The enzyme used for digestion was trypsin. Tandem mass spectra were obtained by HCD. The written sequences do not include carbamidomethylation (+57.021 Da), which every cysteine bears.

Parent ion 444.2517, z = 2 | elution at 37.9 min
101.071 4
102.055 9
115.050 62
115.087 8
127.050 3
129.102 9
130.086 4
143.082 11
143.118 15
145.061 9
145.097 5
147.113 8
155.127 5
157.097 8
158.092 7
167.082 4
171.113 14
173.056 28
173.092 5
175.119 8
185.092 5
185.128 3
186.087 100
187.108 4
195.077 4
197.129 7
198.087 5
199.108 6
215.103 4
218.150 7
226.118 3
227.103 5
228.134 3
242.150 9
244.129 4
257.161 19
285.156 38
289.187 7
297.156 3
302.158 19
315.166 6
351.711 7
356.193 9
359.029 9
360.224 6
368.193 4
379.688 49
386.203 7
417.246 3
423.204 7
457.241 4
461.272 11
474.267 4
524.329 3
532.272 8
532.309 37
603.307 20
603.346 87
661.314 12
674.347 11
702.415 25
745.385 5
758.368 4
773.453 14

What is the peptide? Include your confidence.
* [Carbamyl]-AAVAATAAAK: 99%

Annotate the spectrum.
115.050: b1
115.087: int. AA-CO
129.102: y1-H2O
130.086: y1-NH3
143.082: int. AA
143.118: int. AV-CO
145.097: int. AT-CO
147.113: y1
158.092: a2
171.113: int. AV
173.092: int. AT
186.087: b2
218.150: y2
226.118: int. AAT-H2O
242.150: int. AVA
244.129: int. AAT
257.161: a3
285.156: b3
289.187: y3
315.166: int. AATA
351.711: y8++
356.193: b4
360.224: y4
461.272: y5
532.309: y6
603.346: y7
702.415: y8
773.453: y9